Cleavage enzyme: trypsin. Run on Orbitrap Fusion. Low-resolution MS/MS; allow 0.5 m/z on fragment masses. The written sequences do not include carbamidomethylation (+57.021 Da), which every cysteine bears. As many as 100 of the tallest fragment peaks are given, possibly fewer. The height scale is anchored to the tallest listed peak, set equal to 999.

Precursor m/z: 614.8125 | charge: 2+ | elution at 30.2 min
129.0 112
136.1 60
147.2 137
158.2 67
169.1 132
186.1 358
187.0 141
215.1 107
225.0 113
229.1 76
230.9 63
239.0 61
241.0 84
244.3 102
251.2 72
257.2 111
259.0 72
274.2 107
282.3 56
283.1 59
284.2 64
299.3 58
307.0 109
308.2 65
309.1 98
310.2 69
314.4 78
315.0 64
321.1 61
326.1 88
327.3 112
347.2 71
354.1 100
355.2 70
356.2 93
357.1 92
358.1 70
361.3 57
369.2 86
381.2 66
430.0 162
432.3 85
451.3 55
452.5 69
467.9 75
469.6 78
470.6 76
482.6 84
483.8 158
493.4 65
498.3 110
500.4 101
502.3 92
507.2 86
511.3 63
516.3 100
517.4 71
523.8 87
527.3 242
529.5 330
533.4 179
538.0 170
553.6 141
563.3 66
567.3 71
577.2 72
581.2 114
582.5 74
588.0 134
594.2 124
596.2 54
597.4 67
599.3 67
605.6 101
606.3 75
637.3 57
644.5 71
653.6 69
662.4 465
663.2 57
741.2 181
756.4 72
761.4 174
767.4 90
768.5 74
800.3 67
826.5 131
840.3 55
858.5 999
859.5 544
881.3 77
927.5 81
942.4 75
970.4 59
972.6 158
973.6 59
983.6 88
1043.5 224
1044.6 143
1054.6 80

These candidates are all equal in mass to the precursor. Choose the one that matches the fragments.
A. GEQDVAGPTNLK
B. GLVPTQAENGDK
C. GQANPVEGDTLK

(C)

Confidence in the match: 99%
Fragment ions:
- y(1)-H2O, 129.0
- y(1), 147.2
- b(2)-NH3, 169.1
- b(2), 186.1
- a(3), 229.1
- b(3), 257.2
- b(4)-NH3, 354.1
- y(3), 361.3
- y(7) 2+, 381.2
- y(8) 2+, 430.0
- b(5)-NH3, 451.3
- y(5)-NH3, 516.3
- y(5), 533.4
- b(6), 567.3
- y(6), 662.4
- y(6) isotope, 663.2
- y(7), 761.4
- y(8), 858.5
- y(8) isotope, 859.5
- y(9), 972.6
- y(9) isotope, 973.6
- y(10), 1043.5
- y(10) isotope, 1044.6
- a(11), 1054.6